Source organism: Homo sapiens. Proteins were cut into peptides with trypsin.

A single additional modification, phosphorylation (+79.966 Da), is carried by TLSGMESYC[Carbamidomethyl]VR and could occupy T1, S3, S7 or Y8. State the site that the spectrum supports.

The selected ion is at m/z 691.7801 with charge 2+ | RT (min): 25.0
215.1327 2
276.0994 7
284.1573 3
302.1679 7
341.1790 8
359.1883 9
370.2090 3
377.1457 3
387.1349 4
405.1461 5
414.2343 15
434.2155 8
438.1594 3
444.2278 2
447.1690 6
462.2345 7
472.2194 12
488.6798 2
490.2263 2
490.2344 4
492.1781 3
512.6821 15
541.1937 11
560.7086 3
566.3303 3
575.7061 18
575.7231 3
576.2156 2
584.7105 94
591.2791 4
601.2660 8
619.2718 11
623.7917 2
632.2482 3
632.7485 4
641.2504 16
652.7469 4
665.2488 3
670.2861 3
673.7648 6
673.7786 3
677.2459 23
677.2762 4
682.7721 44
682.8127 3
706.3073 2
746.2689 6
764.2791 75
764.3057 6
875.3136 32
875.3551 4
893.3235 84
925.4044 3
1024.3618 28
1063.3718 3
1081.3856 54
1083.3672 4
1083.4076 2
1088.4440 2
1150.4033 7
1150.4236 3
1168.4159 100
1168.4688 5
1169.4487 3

Supporting ion data: y4+ at 677.2459 and b7+ at 706.3073. Fit: Y8, not S7. Y8 fits y5+ at 764.2791, y6+ at 893.3235 and y8+ at 1081.3856; the alternative, S3, fails to. Checked against y9++ at 584.7105, y6+ at 893.3235 and y9+ at 1168.4159: Y8 fits, no fit for T1. Answer: Y8 (TLSGMESY[Phospho]C[Carbamidomethyl]VR).

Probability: 99%
Identified fragments:
y3+ 434.22
y4+ 677.25
y5+ 764.28
y6+ 893.32
y6++ 447.17
y7+ 1024.36
y7++ 512.68
y8+ 1081.39
y8++ 541.19
y9+ 1168.42
y9++ 584.71
y10++ 641.25
b3+ 302.17
b4+ 359.19
b5+ 490.23
b6+ 619.27
b7+ 706.31
y5-H2O+ 746.27
y6-H2O+ 875.31
y6-H2O++ 438.16
y8-H2O+ 1063.37
y9-H2O+ 1150.40
y9-H2O++ 575.71
y10-H2O++ 632.25
y10-NH3++ 632.75
b3-H2O+ 284.16
b4-H2O+ 341.18
b5-H2O+ 472.22
b6-H2O+ 601.27
a5+ 462.23
a6+ 591.28
precursor-H2O++ 682.77
internal-SGM 276.10
internal-SGME 405.15